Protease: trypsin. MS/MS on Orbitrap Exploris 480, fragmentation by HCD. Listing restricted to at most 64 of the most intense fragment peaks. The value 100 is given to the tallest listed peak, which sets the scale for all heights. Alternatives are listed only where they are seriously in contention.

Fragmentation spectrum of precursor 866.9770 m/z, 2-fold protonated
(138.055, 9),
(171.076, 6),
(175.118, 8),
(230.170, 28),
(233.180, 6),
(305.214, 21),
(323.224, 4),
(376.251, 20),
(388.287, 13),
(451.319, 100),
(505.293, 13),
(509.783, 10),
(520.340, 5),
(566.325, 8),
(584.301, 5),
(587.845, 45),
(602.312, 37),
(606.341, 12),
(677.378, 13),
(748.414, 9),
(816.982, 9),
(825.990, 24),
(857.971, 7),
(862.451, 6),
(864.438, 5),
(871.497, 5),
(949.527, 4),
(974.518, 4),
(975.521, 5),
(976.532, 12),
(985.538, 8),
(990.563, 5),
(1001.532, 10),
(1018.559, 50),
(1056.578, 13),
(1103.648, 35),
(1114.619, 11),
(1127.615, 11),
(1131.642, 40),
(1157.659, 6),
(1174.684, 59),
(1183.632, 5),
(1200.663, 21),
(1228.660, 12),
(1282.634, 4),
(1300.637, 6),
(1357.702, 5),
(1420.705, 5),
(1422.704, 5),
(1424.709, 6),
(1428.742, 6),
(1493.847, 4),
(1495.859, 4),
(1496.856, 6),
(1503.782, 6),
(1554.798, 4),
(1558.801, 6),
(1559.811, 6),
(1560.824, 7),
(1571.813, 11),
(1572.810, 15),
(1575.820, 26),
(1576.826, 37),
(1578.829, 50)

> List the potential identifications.
* (tmtpro)-AETAANRIC(triox)K(tmtpro)	90%

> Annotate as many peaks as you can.
305.214	tag ion
376.251	b1
451.319	y1
505.293	b2
509.783	b7++
566.325	b8++
584.301	y2-H2O
602.312	y2
606.341	b3
677.378	b4
748.414	b5
857.971	p-H2O++
862.451	b6
871.497	y4
985.538	y5
990.563	a7
1001.532	b7-NH3
1018.559	b7
1056.578	y6
1103.648	a8
1114.619	b8-NH3
1127.615	y7
1131.642	b8
1228.660	y8
1282.634	b9
1357.702	y9

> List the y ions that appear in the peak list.
y1, y2, y4, y5, y6, y7, y8 and y9.